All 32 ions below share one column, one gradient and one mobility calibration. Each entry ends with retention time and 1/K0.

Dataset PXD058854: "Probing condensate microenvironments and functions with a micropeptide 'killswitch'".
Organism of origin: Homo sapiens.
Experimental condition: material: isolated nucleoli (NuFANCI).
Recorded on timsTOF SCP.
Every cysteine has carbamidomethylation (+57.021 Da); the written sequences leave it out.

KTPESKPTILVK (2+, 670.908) RT 17.0 min; 1/K0 = 0.991
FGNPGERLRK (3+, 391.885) RT 13.5 min; 1/K0 = 0.672
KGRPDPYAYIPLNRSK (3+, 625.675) RT 27.9 min; 1/K0 = 0.896
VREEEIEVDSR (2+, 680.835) RT 16.8 min; 1/K0 = 0.979
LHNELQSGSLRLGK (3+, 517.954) RT 23.7 min; 1/K0 = 0.828
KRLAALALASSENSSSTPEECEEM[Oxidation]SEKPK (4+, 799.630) RT 26.5 min; 1/K0 = 0.959
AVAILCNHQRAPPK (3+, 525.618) RT 17.2 min; 1/K0 = 0.772
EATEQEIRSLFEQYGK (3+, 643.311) RT 43.5 min; 1/K0 = 0.879
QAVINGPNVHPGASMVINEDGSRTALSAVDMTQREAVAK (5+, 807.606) RT 39.6 min; 1/K0 = 1.041
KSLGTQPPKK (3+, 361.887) RT 10.6 min; 1/K0 = 0.674
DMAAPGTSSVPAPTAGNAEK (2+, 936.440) RT 25.0 min; 1/K0 = 1.090
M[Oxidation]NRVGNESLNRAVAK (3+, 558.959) RT 15.5 min; 1/K0 = 0.826
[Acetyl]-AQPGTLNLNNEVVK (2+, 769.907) RT 37.4 min; 1/K0 = 1.062
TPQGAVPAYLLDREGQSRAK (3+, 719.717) RT 29.4 min; 1/K0 = 0.979
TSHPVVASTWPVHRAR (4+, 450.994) RT 19.7 min; 1/K0 = 0.749
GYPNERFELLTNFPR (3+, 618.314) RT 43.8 min; 1/K0 = 0.838
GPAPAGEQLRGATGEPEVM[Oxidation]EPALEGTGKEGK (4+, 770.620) RT 31.9 min; 1/K0 = 1.001
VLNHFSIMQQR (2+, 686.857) RT 29.3 min; 1/K0 = 0.978
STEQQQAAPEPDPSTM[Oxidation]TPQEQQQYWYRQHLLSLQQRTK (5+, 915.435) RT 36.0 min; 1/K0 = 0.950
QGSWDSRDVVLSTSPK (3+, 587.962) RT 28.6 min; 1/K0 = 0.872
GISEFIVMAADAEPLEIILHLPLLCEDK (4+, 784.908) RT 64.9 min; 1/K0 = 1.003
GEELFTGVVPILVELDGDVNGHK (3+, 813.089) RT 62.5 min; 1/K0 = 1.065
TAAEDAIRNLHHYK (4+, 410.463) RT 22.1 min; 1/K0 = 0.725
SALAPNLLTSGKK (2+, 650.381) RT 28.3 min; 1/K0 = 0.981
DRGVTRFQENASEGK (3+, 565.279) RT 13.7 min; 1/K0 = 0.818
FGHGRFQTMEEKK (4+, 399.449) RT 13.8 min; 1/K0 = 0.706
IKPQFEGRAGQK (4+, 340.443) RT 12.8 min; 1/K0 = 0.694
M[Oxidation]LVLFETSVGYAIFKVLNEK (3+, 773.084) RT 63.0 min; 1/K0 = 1.024
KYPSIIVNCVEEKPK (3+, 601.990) RT 27.5 min; 1/K0 = 0.895
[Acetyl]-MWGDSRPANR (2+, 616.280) RT 24.3 min; 1/K0 = 0.930
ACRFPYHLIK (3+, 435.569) RT 27.3 min; 1/K0 = 0.733
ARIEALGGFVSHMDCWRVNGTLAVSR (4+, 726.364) RT 44.8 min; 1/K0 = 0.960